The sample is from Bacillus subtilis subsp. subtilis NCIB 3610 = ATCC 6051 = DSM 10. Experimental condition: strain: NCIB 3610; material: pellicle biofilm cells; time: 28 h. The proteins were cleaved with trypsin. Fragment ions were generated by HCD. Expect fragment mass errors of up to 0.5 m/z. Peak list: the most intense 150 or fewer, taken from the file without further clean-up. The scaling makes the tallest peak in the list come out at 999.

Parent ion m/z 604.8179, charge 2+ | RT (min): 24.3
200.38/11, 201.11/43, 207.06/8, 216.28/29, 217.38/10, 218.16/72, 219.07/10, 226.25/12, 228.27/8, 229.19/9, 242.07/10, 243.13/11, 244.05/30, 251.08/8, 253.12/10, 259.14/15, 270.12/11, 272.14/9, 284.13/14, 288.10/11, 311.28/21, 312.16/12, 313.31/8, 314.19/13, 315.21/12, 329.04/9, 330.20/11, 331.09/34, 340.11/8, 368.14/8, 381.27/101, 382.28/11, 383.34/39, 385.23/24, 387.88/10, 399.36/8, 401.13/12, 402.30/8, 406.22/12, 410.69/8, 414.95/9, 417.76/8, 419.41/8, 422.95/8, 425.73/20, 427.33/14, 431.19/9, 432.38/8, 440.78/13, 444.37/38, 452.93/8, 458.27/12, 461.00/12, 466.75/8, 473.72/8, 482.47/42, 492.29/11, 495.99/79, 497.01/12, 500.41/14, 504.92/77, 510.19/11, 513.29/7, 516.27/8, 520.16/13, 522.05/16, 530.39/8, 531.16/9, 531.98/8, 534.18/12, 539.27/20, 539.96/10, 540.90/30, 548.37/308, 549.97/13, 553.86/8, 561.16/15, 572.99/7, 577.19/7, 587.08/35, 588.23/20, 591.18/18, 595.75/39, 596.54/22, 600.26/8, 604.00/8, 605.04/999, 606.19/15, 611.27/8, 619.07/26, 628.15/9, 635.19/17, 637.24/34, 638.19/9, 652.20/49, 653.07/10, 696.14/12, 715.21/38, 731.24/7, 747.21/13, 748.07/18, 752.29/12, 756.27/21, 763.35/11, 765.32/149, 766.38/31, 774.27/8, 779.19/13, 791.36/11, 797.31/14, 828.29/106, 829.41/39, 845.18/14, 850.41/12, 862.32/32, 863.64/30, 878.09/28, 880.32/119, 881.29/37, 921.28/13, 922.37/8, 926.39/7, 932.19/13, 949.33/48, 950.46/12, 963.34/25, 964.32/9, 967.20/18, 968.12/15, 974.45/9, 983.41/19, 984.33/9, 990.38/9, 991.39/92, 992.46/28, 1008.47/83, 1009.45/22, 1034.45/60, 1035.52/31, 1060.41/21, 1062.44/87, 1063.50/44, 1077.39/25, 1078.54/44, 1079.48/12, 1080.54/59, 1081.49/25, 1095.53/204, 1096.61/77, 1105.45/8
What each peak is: 201.11 (b2), 218.16 (y2), 329.04 (b3), 381.27 (y3), 382.28 (y3 M+1), 383.34 (y6 2+), 444.37 (b4), 504.92 (y8 2+), 548.37 (y9 2+), 595.75 (precursor-H2O 2+), 652.20 (y5), 653.07 (y5 M+1), 765.32 (y6), 766.38 (y6 M+1), 828.29 (b7), 829.41 (b7 M+1), 862.32 (y7-H2O), 880.32 (y7), 881.29 (y7 M+1), 991.39 (b8), 992.46 (b8 M+1), 1008.47 (y8), 1009.45 (y8 M+1), 1062.44 (b9), 1063.50 (b9 M+1), 1077.39 (y9-H2O), 1095.53 (y9), 1096.61 (y9 M+1)
Proposed peptides:
#1 ISQDIRDYAK (confidence 99%)
Modified residues: none; Formula: C52H85N15O18; Calculated mass: 1207.6197 Da; Precursor mass error: +1.3 ppm; Intensity explained: 40%; Bond coverage: 8 of 9; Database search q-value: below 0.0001; Protein match: Phosphomethylpyrimidine synthase (thiC, P45740); Neutral mass: 1207.621 Da; Order not fixed by the main ion series: R6-D7